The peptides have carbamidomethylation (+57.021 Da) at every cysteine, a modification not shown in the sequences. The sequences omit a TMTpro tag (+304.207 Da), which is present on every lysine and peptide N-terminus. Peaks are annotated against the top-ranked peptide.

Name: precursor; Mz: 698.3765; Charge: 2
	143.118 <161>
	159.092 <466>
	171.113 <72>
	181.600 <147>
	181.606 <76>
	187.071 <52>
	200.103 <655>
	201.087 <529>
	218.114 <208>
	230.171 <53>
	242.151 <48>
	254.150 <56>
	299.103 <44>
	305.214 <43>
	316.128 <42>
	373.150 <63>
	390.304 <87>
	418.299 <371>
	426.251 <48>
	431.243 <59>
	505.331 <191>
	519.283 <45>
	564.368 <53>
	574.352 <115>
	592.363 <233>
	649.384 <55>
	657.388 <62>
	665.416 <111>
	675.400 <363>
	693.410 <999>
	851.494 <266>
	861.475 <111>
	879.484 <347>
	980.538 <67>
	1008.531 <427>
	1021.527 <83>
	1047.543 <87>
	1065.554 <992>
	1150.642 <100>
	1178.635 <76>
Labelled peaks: 218.114 -> y2+, 418.299 -> b1+, 505.331 -> b2+, 592.363 -> b3+, 693.410 -> b4+, 879.484 -> b5+, 1008.531 -> b6+, 1065.554 -> b7+, 1178.635 -> b8+, 200.103 -> y2-H2O+, 201.087 -> y2-NH3+, 574.352 -> b3-H2O+, 675.400 -> b4-H2O+, 861.475 -> b5-H2O+, 1047.543 -> b7-H2O+, 390.304 -> a1+, 564.368 -> a3+, 665.416 -> a4+, 851.494 -> a5+, 980.538 -> a6+, 1150.642 -> a8+, 143.118 -> internal-GI-CO, 171.113 -> internal-GI, 187.071 -> internal-EG, 242.151 -> internal-IQ, 316.128 -> internal-WE, 373.150 -> internal-WEG, 159.092 -> imm(W), 305.214 -> intact tag
Rank 1: LSSTWEGIQA
Certainty: firm
Theoretical neutral mass: 1394.7366 Da; Intensity explained: 91%; Bonds covered: 8 of 9; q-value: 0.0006; Protein: Transaldolase (Taldo1, Q93092); Location: 143-152; Species: Mus musculus; Observed mass: 1394.738 Da; Specificity: one end was not made by the enzyme; Order taken from the database: Q9-A10

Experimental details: The sample is from Mus musculus. Conditions of this sample: multiplex: pooled TMTpro-16plex channels of mixed experimental conditions. Digestion protease: trypsin. Data were collected with HCD fragmentation on Orbitrap Eclipse.